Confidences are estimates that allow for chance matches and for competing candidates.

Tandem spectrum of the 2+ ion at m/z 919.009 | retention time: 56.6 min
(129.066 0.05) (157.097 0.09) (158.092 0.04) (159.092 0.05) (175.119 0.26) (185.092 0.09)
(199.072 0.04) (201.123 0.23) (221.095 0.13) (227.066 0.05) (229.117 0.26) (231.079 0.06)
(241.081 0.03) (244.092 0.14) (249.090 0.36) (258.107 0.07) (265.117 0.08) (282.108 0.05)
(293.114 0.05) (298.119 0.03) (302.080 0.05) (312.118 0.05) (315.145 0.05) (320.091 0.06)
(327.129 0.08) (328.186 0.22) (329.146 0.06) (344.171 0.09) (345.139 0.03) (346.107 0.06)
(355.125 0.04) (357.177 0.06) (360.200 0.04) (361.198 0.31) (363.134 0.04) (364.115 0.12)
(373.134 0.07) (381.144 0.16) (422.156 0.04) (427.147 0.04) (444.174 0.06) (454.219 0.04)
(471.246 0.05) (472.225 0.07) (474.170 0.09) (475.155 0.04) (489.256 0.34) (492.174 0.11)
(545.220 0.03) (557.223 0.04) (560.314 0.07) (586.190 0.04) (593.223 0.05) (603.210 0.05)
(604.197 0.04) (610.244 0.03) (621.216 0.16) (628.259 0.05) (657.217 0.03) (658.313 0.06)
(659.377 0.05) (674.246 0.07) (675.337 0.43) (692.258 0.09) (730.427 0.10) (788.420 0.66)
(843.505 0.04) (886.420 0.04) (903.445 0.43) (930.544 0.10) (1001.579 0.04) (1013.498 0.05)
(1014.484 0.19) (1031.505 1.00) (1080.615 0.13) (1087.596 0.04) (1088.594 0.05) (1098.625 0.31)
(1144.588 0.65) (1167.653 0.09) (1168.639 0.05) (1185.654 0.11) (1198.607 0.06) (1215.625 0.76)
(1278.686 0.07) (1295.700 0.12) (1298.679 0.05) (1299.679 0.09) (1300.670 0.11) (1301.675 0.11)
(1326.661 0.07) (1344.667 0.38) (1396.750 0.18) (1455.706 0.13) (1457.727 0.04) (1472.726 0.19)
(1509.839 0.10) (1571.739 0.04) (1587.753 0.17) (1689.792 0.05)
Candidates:
* DIVLTQS(-h2o)PASLAVSLGQR	0.40
* DIVLT(-h2o)QSPASLAVSLGQR	0.15
Neutral mass: 1836.003 Da
Peak annotations, assuming the first:
158.092 y1-NH3
175.119 y1
201.123 a2
229.117 b2
328.186 b3
360.200 y3
560.314 y5
659.377 y6
730.427 y7
843.505 y8
930.544 y9
1001.579 y10
1080.615 y11-H2O
1098.625 y11
1167.653 y12
1278.686 y13-NH3
1295.700 y13
1396.750 y14
1509.839 y15

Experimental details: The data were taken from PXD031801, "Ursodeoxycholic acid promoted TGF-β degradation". The sample is from Mus musculus. Digestion protease: trypsin. Instrument: Orbitrap Fusion Lumos, HCD.